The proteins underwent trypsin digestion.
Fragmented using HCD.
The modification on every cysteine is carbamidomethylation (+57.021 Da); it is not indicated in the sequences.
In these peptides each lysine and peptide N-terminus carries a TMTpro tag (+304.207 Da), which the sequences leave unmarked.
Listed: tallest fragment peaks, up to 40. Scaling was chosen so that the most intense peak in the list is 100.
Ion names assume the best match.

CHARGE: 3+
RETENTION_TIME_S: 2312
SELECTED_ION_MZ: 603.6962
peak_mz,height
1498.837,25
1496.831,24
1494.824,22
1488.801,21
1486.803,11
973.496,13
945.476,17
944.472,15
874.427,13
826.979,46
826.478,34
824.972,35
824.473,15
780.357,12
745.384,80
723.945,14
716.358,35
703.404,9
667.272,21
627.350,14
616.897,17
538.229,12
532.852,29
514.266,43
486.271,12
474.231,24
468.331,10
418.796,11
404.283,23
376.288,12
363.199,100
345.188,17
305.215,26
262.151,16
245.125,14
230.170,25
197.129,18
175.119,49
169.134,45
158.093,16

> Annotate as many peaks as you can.
175.119: y1 +R | 262.151: y2 +S | 363.199: y3 +T | 745.384: y7 | 874.427: y8 +E | 973.496: y9 +V | 703.404: y10²⁺ +K | 404.283: b1 +V | 418.796: b2²⁺ +K | 468.331: b3²⁺ +V | 532.852: b4²⁺ +E | 616.897: b6²⁺ +PA | 723.945: b8²⁺ +VD | 158.093: y1-NH3 | 245.125: y2-NH3 | 345.188: y3-H2O | 376.288: a1 | 305.215: cleaved tag

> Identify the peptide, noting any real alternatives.
#1 VKVEPAVDTSR 99%

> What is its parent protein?
Filamin-B (FLNB, O75369, Homo sapiens), residues 1220 to 1230.

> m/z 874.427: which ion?
m/z 874.427 = y8; the last 8 residues (EPAVDTSR), charge 1+.

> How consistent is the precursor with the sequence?
Theoretical m/z 603.6957; mass error +0.8 ppm.